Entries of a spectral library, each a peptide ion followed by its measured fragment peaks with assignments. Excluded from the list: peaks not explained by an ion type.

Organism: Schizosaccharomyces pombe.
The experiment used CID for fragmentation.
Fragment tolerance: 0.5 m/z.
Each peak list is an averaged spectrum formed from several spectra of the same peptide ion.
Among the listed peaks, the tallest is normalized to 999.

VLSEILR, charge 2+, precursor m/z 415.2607
618.4, 31 <y5 isotope>
617.3, 937 <y5>
599.4, 18 <y5-H2O>
530.4, 30 <y4>
406.2, 999 <prec-H2O²⁺>
401.4, 26 <y3>
300.3, 40 <b3>
288.3, 21 <y2>
213.2, 179 <b2>
185.2, 122 <a2>
175.2, 11 <y1>
How sure: almost certain

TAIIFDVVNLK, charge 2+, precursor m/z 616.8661
1061.7, 69 <y9 isotope>
1060.7, 264 <y9>
948.6, 158 <y8 isotope>
947.6, 683 <y8>
859.4, 270 <b8>
835.6, 127 <y7 isotope>
834.5, 999 <y7>
761.3, 62 <b7 isotope>
760.4, 128 <b7>
742.5, 64 <b7-H2O>
687.5, 264 <y6>
661.4, 66 <b6>
572.5, 131 <y5>
546.3, 94 <b5>
530.9, 180 <y9²⁺>
528.3, 67 <b5-H2O>
473.3, 125 <y4>
399.2, 154 <b4>
374.3, 250 <y3>
371.3, 61 <a4>
286.2, 155 <b3>
How sure: almost certain

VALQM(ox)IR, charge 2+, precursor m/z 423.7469
747.6, 135 <y6>
677.3, 173 <y5 isotope>
676.4, 796 <y5>
672.4, 64 <b6>
564.4, 104 <y4 isotope>
563.3, 590 <y4>
559.3, 46 <b5>
435.3, 203 <y3>
417.2, 176 <y3-H2O>
414.5, 839 <prec-H2O²⁺>
412.1, 130 <b4>
374.3, 96 <y6²⁺>
338.8, 999 <y5²⁺>
288.2, 109 <y2>
175.2, 91 <y1>
171.0, 171 <b2>
143.1, 77 <a2>
How sure: almost certain